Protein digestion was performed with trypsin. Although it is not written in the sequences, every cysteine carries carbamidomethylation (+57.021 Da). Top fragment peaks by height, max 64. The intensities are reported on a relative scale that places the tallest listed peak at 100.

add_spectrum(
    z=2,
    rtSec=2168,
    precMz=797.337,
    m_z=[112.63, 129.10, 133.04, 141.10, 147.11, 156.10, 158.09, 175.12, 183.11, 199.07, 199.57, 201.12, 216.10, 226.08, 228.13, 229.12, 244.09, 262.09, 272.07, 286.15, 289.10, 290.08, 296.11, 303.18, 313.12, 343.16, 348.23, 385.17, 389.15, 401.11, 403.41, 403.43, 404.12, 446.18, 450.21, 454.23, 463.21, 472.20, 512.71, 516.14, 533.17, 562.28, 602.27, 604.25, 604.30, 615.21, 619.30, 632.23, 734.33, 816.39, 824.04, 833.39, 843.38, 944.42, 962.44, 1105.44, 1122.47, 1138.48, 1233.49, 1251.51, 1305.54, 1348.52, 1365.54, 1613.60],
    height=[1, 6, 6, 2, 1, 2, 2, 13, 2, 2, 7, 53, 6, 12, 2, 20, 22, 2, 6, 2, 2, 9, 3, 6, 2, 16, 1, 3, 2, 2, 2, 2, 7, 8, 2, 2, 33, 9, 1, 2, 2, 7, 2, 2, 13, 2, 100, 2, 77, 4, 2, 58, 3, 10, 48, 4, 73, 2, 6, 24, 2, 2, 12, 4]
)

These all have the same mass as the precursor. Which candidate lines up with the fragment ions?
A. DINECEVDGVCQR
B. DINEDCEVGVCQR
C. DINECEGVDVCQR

Answer: A
The matched b and y ions number 15 for A, 11 for B and 13 for C.

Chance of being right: 99%
Peak assignments: 619.30 (y5+); 734.33 (y6+); 1122.47 (y9+); 833.39 (y7+); 201.12 (a2+); 962.44 (y8+); 463.21 (y3+); 1251.51 (y10+); 244.09 (internal NE); 229.12 (b2+); 343.16 (b3+); 175.12 (y1+); 226.08 (internal NE-H2O); 1365.54 (y11+); 944.42 (y8-H2O+); 472.20 (b4+); 290.08 (internal EC); 446.18 (y3-NH3+); 562.28 (y4+); 404.12 (internal NEC); 216.10 (internal NE-CO); 1233.49 (y10-H2O+); 272.07 (internal EC-H2O); 133.04 (immonium C(cam)); 303.18 (y2+); 1105.44 (y9-NH3+); 1348.52 (y11-NH3+); 615.21 (b5-NH3+); 533.17 (internal NECE); 389.15 (internal CEV); 289.10 (internal CQ); 228.13 (internal IN); 286.15 (y2-NH3+); 262.09 (internal EC-CO); 632.23 (b5+); 158.09 (y1-NH3+); 602.27 (y5-NH3+)